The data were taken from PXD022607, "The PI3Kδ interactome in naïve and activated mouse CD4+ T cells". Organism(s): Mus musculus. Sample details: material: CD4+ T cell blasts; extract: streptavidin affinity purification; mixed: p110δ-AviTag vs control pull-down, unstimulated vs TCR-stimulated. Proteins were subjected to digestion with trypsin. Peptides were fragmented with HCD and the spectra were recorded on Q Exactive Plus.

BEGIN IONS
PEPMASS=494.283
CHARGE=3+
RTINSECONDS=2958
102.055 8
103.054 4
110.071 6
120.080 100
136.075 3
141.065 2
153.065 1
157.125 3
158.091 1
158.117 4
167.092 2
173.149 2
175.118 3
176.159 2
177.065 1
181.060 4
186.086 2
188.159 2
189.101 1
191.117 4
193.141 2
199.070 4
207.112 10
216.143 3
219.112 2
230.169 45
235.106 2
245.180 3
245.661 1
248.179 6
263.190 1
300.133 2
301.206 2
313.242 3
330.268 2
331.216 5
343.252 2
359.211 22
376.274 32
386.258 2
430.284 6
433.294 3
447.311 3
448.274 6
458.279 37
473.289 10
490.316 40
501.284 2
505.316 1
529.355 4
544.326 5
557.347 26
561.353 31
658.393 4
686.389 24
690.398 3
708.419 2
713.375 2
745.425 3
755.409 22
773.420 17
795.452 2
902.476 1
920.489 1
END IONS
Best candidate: (tmt)-EVVESFANK(tmt)
Match probability: 0.99
Modified residues: a TMT 6/10/11-plex tag on the N-terminus and a TMT 6/10/11-plex tag on K9
Formula: C61[13C]8H111N13[15N]2O20
Monoisotopic mass: 1479.8339 Da
Matched intensity: 83%
Cleavages seen: 8 of 8
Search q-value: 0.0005
Ion assignments:
| m/z | ion |
|---|---|
| 376.274 | y1 +K(tmt) |
| 490.316 | y2 +N |
| 245.661 | y2^2 |
| 561.353 | y3 +A |
| 708.419 | y4 +F |
| 795.452 | y5 +S |
| 359.211 | b1 +(tmt)-E |
| 458.279 | b2 +V |
| 557.347 | b3 +V |
| 686.389 | b4 +E |
| 773.420 | b5 +S |
| 920.489 | b6 +F |
| 473.289 | y2-NH3 |
| 544.326 | y3-NH3 |
| 755.409 | b5-H2O |
| 902.476 | b6-H2O |
| 331.216 | a1 |
| 430.284 | a2 |
| 529.355 | a3 |
| 658.393 | a4 |
| 745.425 | a5 |
| 158.091 | int(AN-CO) |
| 186.086 | int(AN) |
| 191.117 | int(FA-CO) |
| 207.112 | int(SF-CO) |
| 219.112 | int(FA) |
| 235.106 | int(SF) |
| 102.055 | E immonium |
| 120.080 | F immonium |
| 230.169 | intact tag |